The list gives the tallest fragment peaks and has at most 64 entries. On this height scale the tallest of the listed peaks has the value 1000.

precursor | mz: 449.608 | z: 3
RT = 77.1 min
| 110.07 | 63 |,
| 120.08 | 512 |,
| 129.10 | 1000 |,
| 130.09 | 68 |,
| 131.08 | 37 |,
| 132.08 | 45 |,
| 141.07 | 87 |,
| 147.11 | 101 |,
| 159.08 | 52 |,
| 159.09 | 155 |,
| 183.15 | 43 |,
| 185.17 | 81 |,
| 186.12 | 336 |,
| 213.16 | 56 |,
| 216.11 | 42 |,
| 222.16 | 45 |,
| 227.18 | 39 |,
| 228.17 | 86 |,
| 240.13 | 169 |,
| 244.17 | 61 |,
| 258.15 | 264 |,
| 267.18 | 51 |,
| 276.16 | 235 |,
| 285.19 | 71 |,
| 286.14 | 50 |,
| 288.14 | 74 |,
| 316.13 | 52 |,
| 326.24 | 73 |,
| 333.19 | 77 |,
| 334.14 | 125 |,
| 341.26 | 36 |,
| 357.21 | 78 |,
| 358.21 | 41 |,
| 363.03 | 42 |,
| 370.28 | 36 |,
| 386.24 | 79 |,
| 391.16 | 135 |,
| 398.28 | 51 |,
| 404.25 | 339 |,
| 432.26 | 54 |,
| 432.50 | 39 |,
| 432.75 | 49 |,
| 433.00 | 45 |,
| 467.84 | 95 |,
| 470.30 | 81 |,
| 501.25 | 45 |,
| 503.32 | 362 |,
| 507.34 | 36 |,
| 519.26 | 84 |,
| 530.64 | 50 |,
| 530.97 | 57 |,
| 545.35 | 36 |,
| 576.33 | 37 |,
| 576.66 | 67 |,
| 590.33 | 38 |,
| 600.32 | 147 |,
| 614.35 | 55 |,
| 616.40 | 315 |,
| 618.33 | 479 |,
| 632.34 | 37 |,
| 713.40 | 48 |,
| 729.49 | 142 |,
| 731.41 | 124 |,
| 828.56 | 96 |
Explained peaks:
  120.08 Imm-F
  129.10 y1-H2O
  130.09 y1-NH3
  147.11 y1
  159.08 a2
  185.17 int VI-CO
  186.12 int GK
  213.16 int VI
  227.18 int IL
  228.17 int KV
  258.15 y2-H2O
  276.16 y2
  285.19 int GKV
  316.13 b3-H2O
  326.24 int VIL
  333.19 int FGK
  334.14 b3
  341.26 int KVI
  357.21 int VKE
  386.24 y3-H2O
  391.16 b4
  398.28 int GKVI
  404.25 y3
  470.30 int LVKE
  501.25 b5-H2O
  503.32 y4
  507.34 y9^2
  519.26 b5
  590.33 a6
  600.32 b6-H2O
  616.40 y5
  618.33 b6
  713.40 b7-H2O
  729.49 y6
  731.41 b7
  828.56 y7
Peptide matches:
- (+27.99)-GTFGKVILVKEK [0.70]
- something unlisted [0.30]

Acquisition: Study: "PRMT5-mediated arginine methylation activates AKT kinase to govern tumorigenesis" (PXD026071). This sample is of Homo sapiens origin. The sample: strain: HEK293T; material: cells; genotype: HA-AKT1 overexpression; time: 48 h post transfection; extract: HA immunoprecipitation, AKT1 gel band. Proteins were cut into peptides with trypsin. Data were collected with HCD fragmentation on Orbitrap Fusion Lumos.